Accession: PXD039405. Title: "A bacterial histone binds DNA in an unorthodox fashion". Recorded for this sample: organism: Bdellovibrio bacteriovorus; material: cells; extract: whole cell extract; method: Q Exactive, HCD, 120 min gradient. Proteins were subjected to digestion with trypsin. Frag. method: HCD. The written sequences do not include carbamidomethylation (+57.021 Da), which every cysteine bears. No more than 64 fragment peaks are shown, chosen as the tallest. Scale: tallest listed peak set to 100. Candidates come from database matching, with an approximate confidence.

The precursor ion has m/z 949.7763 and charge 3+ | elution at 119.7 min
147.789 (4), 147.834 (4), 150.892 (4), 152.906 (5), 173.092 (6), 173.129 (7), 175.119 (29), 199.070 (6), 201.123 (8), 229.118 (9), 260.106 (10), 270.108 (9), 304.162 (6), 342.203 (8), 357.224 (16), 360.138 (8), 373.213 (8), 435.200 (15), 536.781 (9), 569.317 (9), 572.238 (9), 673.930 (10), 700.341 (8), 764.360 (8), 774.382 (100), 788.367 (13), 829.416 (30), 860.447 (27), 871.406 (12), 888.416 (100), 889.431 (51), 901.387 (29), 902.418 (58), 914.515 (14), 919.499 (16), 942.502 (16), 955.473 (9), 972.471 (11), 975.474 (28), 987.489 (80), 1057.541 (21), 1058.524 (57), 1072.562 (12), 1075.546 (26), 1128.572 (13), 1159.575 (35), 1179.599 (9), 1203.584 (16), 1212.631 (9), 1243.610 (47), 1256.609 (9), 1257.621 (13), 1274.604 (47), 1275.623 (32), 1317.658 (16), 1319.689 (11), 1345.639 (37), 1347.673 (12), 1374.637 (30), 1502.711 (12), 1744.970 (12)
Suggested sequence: SLRPDLM[Oxidation]IEGDMQADTAVNPEIMER
Confidence: fairly confident
Modified residues: oxidation on M7
Mass error: -6.2 ppm
Cleavages seen: 17 of 24
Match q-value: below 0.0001
Species: Bdellovibrio bacteriovorus
Residues the ladder does not order: S1-L2, P4-M7, E9-G10, P20-I22
Fragment assignments:
internal-TA	173.092
a2	173.129
y1	175.119
b2	201.123
internal-DL	229.118
internal-MQ	260.106
y2	304.162
b3	357.224
y3	435.200
y6	774.382
b7	829.416
y7-NH3	871.406
y7	888.416
a8	914.515
b8	942.502
y8	987.489
y9	1058.524
b10	1128.572
y10	1159.575
b11-CH4SO	1179.599
b11	1243.610
y11-H2O	1256.609
y11-H2O isotope	1257.621
y11	1274.604
y12	1345.639
b12	1374.637
b13	1502.711